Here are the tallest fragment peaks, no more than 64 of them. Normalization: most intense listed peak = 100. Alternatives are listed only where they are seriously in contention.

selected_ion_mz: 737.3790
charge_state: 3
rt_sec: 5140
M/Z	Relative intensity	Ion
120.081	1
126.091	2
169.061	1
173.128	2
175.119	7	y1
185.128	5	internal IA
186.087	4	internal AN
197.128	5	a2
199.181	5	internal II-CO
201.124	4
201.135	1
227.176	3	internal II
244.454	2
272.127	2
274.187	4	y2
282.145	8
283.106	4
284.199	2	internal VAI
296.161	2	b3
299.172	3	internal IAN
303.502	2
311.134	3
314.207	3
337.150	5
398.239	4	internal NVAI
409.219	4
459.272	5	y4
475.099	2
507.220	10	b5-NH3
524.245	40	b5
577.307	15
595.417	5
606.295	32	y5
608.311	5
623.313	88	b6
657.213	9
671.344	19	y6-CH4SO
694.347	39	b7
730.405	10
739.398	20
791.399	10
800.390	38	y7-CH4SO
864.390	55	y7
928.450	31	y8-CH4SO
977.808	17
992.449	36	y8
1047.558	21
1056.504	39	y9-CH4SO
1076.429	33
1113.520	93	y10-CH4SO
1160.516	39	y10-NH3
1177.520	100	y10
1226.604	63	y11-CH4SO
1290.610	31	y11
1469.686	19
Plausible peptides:
  (-17.03)-QIANNVAIIIGQQEEM(+15.99)NAVR 0.99
Monoisotopic mass: 2209.1161 Da | Mass error: -0.4 ppm | Backbone bonds with an ion: 12 of 19 | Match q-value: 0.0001 | Precursor neutral mass: 2209.115 Da | Order not fixed by the main ion series: Q1-A3, G11-Q12, N17-A18

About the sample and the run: Source species: Chlamydomonas reinhardtii. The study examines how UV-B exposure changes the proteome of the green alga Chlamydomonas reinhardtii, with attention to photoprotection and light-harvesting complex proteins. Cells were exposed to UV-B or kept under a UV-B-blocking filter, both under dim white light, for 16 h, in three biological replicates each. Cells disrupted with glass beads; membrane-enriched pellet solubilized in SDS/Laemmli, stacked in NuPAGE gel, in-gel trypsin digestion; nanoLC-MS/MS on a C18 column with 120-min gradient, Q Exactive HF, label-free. Digestion enzyme: trypsin. For these measurements the instrument was Q Exactive HF.